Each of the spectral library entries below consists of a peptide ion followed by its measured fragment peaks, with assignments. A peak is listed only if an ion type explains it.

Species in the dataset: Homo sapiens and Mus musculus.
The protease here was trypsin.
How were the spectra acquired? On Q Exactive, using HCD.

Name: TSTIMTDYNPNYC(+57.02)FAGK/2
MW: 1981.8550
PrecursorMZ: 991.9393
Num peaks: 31
147.113 9 y1
171.077 11 b2-H2O
186.124 4 y2-H2O
187.144 13 int. TI-CO
189.087 7 b2
204.134 18 y2
212.104 8 int. NP
215.139 12 int. TI
233.095 4 int. MT
272.124 64 b3-H2O
275.171 16 y3
290.135 25 b3
346.177 7 int. TIM
348.122 7 int. MTD
375.224 10 a4
385.207 32 b4-H2O
403.219 16 b4
422.240 13 y4
516.247 8 b5-H2O
582.271 32 y5
745.336 20 y6
753.302 7 int. PNYC(+57.02)FA
956.430 100 y8
1053.443 5 y9-NH3
1070.469 24 y9
1233.533 27 y10
1348.569 20 y11
1432.597 6 y12-NH3
1449.616 41 y12
1563.630 3 y13-NH3
1580.646 32 y13
Conf.: very strong

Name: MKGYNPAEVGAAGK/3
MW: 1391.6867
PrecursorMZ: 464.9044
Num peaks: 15
102.055 17 imm E
104.053 9 imm M
129.102 60 y1-H2O
130.086 18 y1-NH3
136.076 100 imm Y
147.113 26 y1
187.108 9 y2-NH3
204.134 5 y2
275.171 5 y3
346.165 4 b6++
403.232 9 y5
502.299 5 y6
594.271 11 b5
613.332 8 y7-H2O
631.342 11 y7
Conf.: very strong

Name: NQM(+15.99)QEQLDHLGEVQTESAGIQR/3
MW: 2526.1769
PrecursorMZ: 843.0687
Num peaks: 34
175.120 23 y1
226.082 37 b2-NH3
243.109 72 b2
303.178 16 y2
386.167 9 int. QEQ
390.147 27 b3
473.283 32 y4
544.323 26 y5
631.352 67 y6
711.808 9 b12-NH3++
720.316 16 b12++
760.396 53 y7
762.900 21 y14++
763.397 23 y14++ isotope
811.901 9 y15-NH3++
820.400 16 y15++
861.443 100 y8
932.478 20 y17-NH3++
940.983 16 y17++
972.491 19 y9-NH3
989.502 80 y9
997.003 16 y18-NH3++
1005.505 16 y18++
1005.999 28 y18++ isotope
1060.531 19 y19-H2O++
1061.018 32 y19-NH3++
1069.538 20 y19++
1088.574 52 y10
1111.052 34 y20-CH4SO++
1134.547 16 y20-NH3++
1143.054 40 y20++
1274.633 71 y12
1387.720 16 y13
1524.805 9 y14
Conf.: very strong

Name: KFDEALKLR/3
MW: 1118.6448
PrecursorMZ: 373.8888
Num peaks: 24
84.045 5 imm E-H2O
84.081 100 imm K-NH3
86.097 63 imm L/I
102.055 3 imm E
120.081 29 imm F
158.093 3 y1-NH3
175.119 20 y1
200.139 3 y3-NH3++
265.194 2 y4++
288.203 20 y2
300.713 6 y5++
316.114 3 int. DEA
356.231 9 y6-H2O++
365.238 6 y6++
368.213 17 precursor-NH3+++
416.298 26 y3
422.748 10 y7++
496.282 25 y8++
503.215 4 b4-NH3
529.384 11 y4
574.254 4 b5-NH3
600.419 9 y5
729.462 9 y6
844.489 8 y7
Conf.: very strong